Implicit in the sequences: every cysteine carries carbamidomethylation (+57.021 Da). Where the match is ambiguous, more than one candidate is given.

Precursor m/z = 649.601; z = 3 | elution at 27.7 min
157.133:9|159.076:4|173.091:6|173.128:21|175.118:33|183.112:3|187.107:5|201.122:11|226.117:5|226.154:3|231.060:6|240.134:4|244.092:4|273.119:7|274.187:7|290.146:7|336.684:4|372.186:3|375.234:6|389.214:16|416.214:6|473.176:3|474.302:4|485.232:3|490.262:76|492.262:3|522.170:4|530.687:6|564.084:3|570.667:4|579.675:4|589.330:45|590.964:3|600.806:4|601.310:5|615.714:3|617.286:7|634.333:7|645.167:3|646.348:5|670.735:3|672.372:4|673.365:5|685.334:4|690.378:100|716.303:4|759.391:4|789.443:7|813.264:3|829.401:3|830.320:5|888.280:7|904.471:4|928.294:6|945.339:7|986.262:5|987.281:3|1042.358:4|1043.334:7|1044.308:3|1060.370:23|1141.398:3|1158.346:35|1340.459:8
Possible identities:
1. TAKDS(ph)DDDDDVTVTVDR (very high, 98%)
Modifications: phosphorylation on S5
Chemical formula: C73H120N21O39P
Calculated mass: 1945.7790 Da
Bond coverage: 12 of 16
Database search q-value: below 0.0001
Protein: Syntaxin-1A (Stx1a, O35526)
Taxon: Mus musculus
Precursor neutral mass: 1945.781 Da
Annotation: b(2) (173.091), internal VT-CO (173.128), y(1) (175.118), internal VT-H2O (183.112), internal VT (201.122), internal DD (231.060), y(2)-NH3 (273.119), y(2) (290.146), y(6)-H2O++ (336.684), y(3)-NH3 (372.186), y(3) (389.214), b(4) (416.214), b(9)-H3PO4++ (473.176), b(5)-H3PO4 (485.232), y(4) (490.262), b(9)++ (522.170), b(10)-H3PO4++ (530.687), b(10)-H2O++ (570.667), b(10)++ (579.675), y(5) (589.330), b(12)-H2O++ (670.735), y(6)-H2O (672.372), y(6) (690.378), y(7) (789.443), b(7) (813.264), b(8)-H3PO4 (830.320), y(8) (904.471), b(8) (928.294), b(9)-H3PO4 (945.339), b(10)-H3PO4 (1060.370), b(10) (1158.346), b(12)-H2O (1340.459)

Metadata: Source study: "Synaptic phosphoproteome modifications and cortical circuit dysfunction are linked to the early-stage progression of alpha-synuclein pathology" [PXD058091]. Sample organism: Mus musculus. Recorded for this sample: strain: C57; material: sensorimotor cortex homogenate; treatment: alpha-synuclein preformed fibrils; time: 3 months post-injection; extract: phosphopeptide enrichment (PolyMAC). The proteins underwent trypsin digestion. Which instrument and fragmentation? Orbitrap Fusion Lumos and HCD.